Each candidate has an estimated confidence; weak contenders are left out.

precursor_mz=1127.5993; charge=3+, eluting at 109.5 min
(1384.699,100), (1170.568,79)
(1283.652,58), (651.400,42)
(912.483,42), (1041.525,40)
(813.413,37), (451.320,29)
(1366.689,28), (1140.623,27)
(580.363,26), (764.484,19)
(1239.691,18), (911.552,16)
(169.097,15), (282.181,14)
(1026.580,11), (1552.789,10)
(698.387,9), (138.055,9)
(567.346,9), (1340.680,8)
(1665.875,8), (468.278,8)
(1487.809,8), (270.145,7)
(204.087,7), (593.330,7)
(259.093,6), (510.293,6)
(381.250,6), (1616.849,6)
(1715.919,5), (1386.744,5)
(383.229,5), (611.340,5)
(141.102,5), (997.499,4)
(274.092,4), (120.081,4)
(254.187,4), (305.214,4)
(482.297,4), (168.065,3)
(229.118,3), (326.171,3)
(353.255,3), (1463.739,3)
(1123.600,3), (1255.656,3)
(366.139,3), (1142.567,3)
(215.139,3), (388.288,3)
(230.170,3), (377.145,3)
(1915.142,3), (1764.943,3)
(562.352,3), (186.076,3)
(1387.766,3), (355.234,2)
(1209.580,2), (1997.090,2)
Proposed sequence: [+304.2071]-YVMDVEEITPAIVETFVNDFLAEK[+304.2071], 0.99
Elemental formula: C143[13C]14H244N28[15N]4O47S
Theoretical neutral mass: 3379.7758 Da
Intensity explained: 90%
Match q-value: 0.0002
Protein match: Nucleoredoxin (Nxn, A0A8I6A4C2)
Neutral mass: 3379.776 Da
Residues whose order the peaks leave open: P10-A11, T15-F16
Ions assigned: 120.081 = imm. F; 141.102 = int. PA-CO; 169.097 = int. PA; 215.139 = int. IT; 229.118 = int. VE; 259.093 = int. EE; 270.145 = int. TPA; 282.181 = int. PAI; 305.214 = intact tag; 377.145 = int. NDF; 381.250 = int. PAIV; 383.229 = int. ITPA; 451.320 = y1; 468.278 = b1; 510.293 = int. PAIVE; 562.352 = y2-H2O; 567.346 = b2; 580.363 = y2; 611.340 = y8-H2O++; 651.400 = y3; 698.387 = b3; 764.484 = y4; 813.413 = b4; 911.552 = y5; 912.483 = b5; 1026.580 = y6; 1041.525 = b6; 1123.600 = y7-NH3; 1140.623 = y7; 1142.567 = a7; 1170.568 = b7; 1239.691 = y8; 1255.656 = a8; 1283.652 = b8; 1366.689 = b9-H2O; 1384.699 = b9; 1463.739 = b10-H2O; 1487.809 = y10; 1552.789 = b11; 1616.849 = y11; 1665.875 = b12; 1715.919 = y12; 1764.943 = b13; 1997.090 = y15

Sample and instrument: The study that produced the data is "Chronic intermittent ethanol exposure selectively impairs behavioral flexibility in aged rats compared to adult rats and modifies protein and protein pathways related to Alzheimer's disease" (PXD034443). Species sampled: Rattus norvegicus. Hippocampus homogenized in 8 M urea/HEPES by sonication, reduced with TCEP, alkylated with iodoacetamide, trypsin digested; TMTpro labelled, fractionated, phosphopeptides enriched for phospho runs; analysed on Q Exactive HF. Recorded for this sample: material: hippocampus; time: young adult (8 weeks old at start); tmt mix: ethanol gavage and water gavage rats; fraction: 5. For digestion, trypsin was used. Measurements were performed with Q Exactive HF as the instrument.